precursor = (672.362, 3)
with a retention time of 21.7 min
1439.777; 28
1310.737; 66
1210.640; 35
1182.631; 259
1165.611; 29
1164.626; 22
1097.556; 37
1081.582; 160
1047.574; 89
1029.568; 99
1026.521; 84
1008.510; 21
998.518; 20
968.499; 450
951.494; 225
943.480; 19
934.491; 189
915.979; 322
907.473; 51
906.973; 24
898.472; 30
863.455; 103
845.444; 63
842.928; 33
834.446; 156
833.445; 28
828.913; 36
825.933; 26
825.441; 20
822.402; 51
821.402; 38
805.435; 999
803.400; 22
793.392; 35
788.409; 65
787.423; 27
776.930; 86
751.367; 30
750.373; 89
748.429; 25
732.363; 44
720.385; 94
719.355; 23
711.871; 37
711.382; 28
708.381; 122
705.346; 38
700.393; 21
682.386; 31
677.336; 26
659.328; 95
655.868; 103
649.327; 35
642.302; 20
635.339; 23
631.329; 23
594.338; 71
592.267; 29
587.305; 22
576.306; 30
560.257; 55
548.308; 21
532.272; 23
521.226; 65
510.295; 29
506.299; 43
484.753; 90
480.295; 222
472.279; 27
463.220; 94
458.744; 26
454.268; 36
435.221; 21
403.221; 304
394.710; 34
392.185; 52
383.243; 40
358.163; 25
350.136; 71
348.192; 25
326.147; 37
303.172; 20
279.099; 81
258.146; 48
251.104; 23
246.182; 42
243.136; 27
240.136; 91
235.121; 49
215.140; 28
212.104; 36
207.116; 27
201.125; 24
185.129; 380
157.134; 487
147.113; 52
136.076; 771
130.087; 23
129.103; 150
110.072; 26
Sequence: LAYDIEKTIYPNNPHVK
Confidence: firm, 99%
Formula: C93H143N23O27 | Calculated mass: 2014.0524 Da
Explained peaks: [(147.113, "y1"), (246.182, "y2"), (383.243, "y3"), (480.295, "y4"), (594.338, "y5"), (708.381, "y6"), (805.435, "y7"), (403.221, "y7^2"), (968.499, "y8"), (484.753, "y8^2"), (1081.582, "y9"), (1182.631, "y10"), (1310.737, "y11"), (655.868, "y11^2"), (1439.777, "y12"), (720.385, "y12^2"), (776.930, "y13^2"), (834.446, "y14^2"), (915.979, "y15^2"), (951.494, "y16^2"), (185.129, "b2"), (348.192, "b3"), (463.220, "b4"), (576.306, "b5"), (705.346, "b6"), (833.445, "b7"), (934.491, "b8"), (1047.574, "b9"), (1210.640, "b10"), (129.103, "y1-18"), (130.087, "y1-17"), (788.409, "y7-17"), (394.710, "y7-17^2"), (1164.626, "y10-18"), (1165.611, "y10-17"), (711.871, "y12-17^2"), (825.441, "y14-18^2"), (825.933, "y14-17^2"), (906.973, "y15-18^2"), (458.744, "b8-18^2"), (1029.568, "b9-18"), (157.134, "a2"), (548.308, "a5"), (212.104, "int. PN"), (215.140, "int. TI"), (235.121, "int. PH"), (240.136, "int. EK-18"), (243.136, "int. IE"), (251.104, "int. YD-28"), (258.146, "int. EK"), (279.099, "int. YD"), (326.147, "int. PNN"), (350.136, "int. AYD"), (358.163, "int. DIE"), (392.185, "int. YDI"), (472.279, "int. IEKT"), (506.299, "int. KTIY"), (521.226, "int. YDIE"), (560.257, "int. PNNPH"), (659.328, "int. PNNPHV"), (110.072, "imm(H)"), (136.076, "imm(Y)"), (907.473, "y15-18^2 isotope")]

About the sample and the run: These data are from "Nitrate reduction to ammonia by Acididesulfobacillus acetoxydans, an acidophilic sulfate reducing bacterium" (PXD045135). Source species: Acididesulfobacillus acetoxydans. The enzyme used for digestion was trypsin. Acquired on Orbitrap Exploris 480 with HCD.